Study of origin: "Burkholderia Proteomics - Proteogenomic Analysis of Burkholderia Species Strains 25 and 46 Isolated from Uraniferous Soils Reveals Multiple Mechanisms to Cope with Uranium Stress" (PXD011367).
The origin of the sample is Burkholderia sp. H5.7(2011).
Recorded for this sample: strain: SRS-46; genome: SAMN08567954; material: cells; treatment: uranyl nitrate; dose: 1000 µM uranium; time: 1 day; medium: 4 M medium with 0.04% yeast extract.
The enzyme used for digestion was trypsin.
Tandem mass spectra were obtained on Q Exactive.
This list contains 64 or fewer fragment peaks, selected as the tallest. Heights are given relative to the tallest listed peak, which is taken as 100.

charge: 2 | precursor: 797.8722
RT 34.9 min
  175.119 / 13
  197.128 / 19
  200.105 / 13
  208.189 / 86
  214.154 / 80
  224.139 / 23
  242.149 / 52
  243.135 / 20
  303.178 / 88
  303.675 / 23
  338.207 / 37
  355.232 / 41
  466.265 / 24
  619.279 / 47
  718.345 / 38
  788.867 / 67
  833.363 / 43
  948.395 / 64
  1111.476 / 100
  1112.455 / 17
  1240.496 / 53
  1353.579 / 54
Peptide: QLLEYDDVSNDQR (confident, 99%)
Mods: none
Calculated mass: 1593.7271 Da
Error: +1.7 ppm
Cleavages seen: 9 of 12
Precursor neutral mass: 1593.730 Da
Fragment assignments:
y1 175.119
y2 303.178
y5 619.279
y6 718.345
y7 833.363
y8 948.395
y9 1111.476
y10 1240.496
y11 1353.579
b2 242.149
b3 355.232
b2-H2O 224.139
b3-NH3 338.207
b4-H2O 466.265
a2 214.154
parent-H2O++ 788.867
LE internal 243.135